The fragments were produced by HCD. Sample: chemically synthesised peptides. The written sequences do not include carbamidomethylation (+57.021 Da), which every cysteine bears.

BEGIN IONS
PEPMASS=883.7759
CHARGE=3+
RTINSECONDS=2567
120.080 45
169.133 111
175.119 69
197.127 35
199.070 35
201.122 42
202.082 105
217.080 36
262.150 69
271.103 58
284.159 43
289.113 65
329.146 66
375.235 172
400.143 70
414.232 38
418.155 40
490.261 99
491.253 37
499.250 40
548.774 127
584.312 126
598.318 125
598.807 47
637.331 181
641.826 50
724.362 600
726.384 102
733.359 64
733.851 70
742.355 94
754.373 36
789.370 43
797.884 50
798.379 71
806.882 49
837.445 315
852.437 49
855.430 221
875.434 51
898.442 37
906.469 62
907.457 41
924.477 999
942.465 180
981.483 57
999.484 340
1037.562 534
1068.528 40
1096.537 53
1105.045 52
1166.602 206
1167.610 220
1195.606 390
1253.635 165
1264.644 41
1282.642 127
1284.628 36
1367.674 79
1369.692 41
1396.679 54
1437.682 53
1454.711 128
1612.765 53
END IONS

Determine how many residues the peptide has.
It has 24 residues.

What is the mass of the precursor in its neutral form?
That works out to 2648.306 Da: (m/z − 1.00728) × 3.

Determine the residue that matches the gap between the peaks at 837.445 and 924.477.
The separation is 87.032, consistent with serine (S) at residue mass 87.032.

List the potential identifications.
VDNIRQESGPVSNSEISLSFDLSR
How sure: firm, 99%

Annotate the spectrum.
120.080 = imm. F; 169.133 = internal-PV-CO; 175.119 = y1+; 197.127 = internal-PV; 199.070 = internal-ES-H2O; 201.122 = internal-IS; 202.082 = internal-SN; 217.080 = internal-ES; 262.150 = y2+; 271.103 = internal-SNS-H2O; 284.159 = internal-PVS; 289.113 = internal-SNS; 329.146 = b3+; 375.235 = y3+; 418.155 = internal-SNSE; 490.261 = y4+; 548.774 = b10++; 637.331 = y5+; 641.826 = b12++; 724.362 = y6+; 726.384 = b6+; 733.359 = b14-H2O++; 733.851 = b14-NH3++; 742.355 = b14++; 806.882 = b15++; 837.445 = y7+; 855.430 = b7+; 906.469 = y8-H2O+; 907.457 = y8-NH3+; 924.477 = y8+; 942.465 = b8+; 981.483 = b9-H2O+; 999.484 = b9+; 1037.562 = y9+; 1096.537 = b10+; 1166.602 = y10+; 1167.610 = a11+; 1195.606 = b11+; 1253.635 = y11+; 1282.642 = b12+; 1367.674 = y12+; 1396.679 = b13+; 1437.682 = y13-NH3+; 1454.711 = y13+; 1612.765 = b15+

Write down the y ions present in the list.
y1, y2, y3, y4, y5, y6, y7, y8, y9, y10, y11, y12 and y13.

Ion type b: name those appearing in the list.
b3, b6, b7, b8, b9, b10, b11, b12, b13, b14 and b15.

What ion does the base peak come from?
That peak, m/z 924.477, is y8+: the last 8 residues (SLSFDLSR), charge 1+.